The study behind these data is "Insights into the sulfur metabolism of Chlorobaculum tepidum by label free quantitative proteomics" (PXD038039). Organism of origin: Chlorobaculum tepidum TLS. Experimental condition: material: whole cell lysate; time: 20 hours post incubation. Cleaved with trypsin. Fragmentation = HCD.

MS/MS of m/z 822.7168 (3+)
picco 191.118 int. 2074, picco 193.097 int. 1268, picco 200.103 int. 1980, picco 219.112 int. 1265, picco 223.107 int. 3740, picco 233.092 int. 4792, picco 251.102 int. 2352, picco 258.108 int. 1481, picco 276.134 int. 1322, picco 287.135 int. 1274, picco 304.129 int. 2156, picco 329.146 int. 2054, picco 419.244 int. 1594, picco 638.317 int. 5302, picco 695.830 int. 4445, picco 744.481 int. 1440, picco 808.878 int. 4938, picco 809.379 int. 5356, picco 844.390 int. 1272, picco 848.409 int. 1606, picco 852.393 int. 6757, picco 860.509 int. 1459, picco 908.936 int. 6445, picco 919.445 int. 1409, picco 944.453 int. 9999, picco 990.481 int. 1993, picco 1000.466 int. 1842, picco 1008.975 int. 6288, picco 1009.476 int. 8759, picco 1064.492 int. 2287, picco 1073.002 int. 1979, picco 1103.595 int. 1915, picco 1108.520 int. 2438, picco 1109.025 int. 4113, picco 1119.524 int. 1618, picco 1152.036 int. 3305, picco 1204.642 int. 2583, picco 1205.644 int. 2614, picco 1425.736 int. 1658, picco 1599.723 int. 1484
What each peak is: 419.244 y3 +IMR, 848.409 y6 +WNE, 919.445 y7 +A, 990.481 y8 +A, 1119.524 y9 +E, 638.317 y10++ +R, 695.830 y11++ +D, 808.878 y13++ +PE, 852.393 y14++ +S, 908.936 y15++ +L, 944.453 y16++ +A, 1008.975 y17++ +E, 1073.002 y18++ +Q, 1108.520 y19++ +A, 1152.036 y20++ +S, 251.102 b2 +YS, 1599.723 y13-NH3, 1000.466 y17-NH3++, 1064.492 y18-NH3++, 233.092 b2-H2O, 304.129 b3-H2O, 223.107 a2, 200.103 internal AQ, 258.108 internal QE, 287.135 internal SAQ, 329.146 internal AQE, 809.379 y13++ iso1, 1009.476 y17++ iso1, 1109.025 y19++ iso1
Top candidate: YSAQEALSPEDREAAWNEIMR, probability 0.99
Mods: none; Theoretical neutral mass: 2465.1281 Da; Explained intensity: 85%; Cleavages seen: 15 of 20; Source protein: Dihydrolipoamide dehydrogenase (lpd-2, Q8KB36); Residues: 67-87; Taxon: Chlorobaculum tepidum